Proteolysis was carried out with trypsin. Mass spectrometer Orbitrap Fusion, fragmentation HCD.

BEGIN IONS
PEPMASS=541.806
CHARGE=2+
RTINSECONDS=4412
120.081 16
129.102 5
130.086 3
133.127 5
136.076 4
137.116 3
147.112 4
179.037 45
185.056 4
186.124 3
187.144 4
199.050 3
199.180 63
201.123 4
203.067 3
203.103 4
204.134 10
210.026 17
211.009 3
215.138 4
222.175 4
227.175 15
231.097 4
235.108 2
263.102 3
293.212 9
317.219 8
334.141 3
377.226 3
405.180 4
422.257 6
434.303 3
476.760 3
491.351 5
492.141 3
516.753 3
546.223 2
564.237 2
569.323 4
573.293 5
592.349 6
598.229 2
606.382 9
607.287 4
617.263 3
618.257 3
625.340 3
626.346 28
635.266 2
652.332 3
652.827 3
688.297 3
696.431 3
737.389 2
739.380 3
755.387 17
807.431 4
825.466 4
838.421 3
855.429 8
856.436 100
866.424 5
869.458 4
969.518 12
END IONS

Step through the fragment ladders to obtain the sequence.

The 2+ precursor at m/z 541.806 corresponds to a neutral mass of 1081.597 Da.

The y-ion series, read from the C-terminus, with a start of 19.018 (water plus a proton):
y? 222.175: +203.157 = unidentified residues
y? 293.212: +71.037 = A
y? 422.257: +129.045 = E
y? 569.323: +147.066 = F
y? 626.346: +57.023 = G
y? 755.387: +129.041 = E
y? 856.436: +101.049 = T
y? 969.518: +113.082 = L/I
Gap from the last y ion to MH+: 113.09 = L/I

From these steps alone: LLTEGFEA[203.157]. Each L may be isoleucine.

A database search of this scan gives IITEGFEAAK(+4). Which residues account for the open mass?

AK(+4) accounts for the 203.157 gap (calc. 203.157).
The whole peptide comes to 1081.596 Da, against 1081.597 measured.

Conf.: 99%
Matched peaks: 120.081 [immonium F] | 133.127 [y1-H2O] | 187.144 [internal-IT-CO] | 199.180 [a2] | 203.103 [internal-TE-CO] | 215.138 [internal-IT] | 222.175 [y2] | 227.175 [b2] | 231.097 [internal-TE] | 293.212 [y3] | 334.141 [internal-EGF] | 405.180 [internal-GFEA] | 422.257 [y4] | 569.323 [y5] | 626.346 [y6] | 755.387 [y7] | 838.421 [y8-H2O] | 856.436 [y8] | 969.518 [y9]